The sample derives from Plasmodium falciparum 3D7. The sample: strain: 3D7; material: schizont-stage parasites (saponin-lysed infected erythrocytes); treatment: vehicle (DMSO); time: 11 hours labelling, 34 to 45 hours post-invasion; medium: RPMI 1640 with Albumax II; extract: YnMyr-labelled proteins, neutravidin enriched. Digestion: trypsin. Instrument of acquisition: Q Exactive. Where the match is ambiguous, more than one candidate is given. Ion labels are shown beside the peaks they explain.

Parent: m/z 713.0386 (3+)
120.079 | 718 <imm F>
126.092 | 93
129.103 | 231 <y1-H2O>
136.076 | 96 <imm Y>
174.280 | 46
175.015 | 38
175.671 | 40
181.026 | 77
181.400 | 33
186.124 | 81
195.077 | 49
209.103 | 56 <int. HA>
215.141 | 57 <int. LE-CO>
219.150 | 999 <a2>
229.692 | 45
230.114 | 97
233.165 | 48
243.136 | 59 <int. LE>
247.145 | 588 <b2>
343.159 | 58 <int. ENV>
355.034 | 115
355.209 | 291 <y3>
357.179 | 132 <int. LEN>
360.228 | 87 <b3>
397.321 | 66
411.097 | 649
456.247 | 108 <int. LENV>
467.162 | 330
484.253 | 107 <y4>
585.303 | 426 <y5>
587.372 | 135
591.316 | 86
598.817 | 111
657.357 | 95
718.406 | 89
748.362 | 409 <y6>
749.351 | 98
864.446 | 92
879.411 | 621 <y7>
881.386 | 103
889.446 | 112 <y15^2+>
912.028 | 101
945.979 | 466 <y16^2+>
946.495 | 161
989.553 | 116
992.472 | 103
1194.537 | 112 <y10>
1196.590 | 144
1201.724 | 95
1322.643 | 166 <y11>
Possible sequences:
1) VFLENVIKDSIMYTEHAK (0.99)
Mods: none; Calculated mass: 2136.0925 Da; Matched intensity: 64%; Organism: Plasmodium falciparum; Order not fixed by the main ion series: V1-F2, E4-I7, D9-I11, H16-K18